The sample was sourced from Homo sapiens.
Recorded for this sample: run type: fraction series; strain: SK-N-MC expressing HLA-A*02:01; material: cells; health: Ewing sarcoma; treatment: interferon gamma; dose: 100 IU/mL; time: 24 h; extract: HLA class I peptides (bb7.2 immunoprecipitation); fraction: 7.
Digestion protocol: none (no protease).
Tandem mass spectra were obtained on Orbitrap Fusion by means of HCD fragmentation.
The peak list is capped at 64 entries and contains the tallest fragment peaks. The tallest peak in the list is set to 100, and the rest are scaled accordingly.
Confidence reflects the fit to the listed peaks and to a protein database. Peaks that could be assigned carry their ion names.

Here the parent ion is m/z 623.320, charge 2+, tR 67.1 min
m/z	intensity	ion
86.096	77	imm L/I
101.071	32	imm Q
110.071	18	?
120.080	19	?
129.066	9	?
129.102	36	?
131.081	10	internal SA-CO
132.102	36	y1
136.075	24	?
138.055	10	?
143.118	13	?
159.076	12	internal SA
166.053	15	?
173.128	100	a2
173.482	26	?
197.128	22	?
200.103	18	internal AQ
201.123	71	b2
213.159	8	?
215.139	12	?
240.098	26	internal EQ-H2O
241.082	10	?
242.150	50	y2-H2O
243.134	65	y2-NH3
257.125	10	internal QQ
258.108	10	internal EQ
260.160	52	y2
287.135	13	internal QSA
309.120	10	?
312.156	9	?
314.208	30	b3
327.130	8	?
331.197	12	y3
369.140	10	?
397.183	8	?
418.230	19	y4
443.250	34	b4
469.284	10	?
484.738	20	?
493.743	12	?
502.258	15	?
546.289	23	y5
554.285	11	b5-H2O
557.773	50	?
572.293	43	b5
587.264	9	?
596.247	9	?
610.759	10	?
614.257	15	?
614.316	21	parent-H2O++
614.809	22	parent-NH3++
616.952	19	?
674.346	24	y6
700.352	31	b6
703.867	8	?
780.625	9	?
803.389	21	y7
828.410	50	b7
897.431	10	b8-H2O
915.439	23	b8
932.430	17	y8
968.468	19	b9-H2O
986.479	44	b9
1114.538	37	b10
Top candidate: SLLEEQQSAQL - 0.99
PTMs: none; Chemical formula: C52H88N14O21; Theoretical neutral mass: 1244.6248 Da; Source protein: Nuclear pore complex protein Nup214 (NUP214, P35658); Protein positions: 1516-1526; Species: Homo sapiens; Stretches of unproven order: S1-L2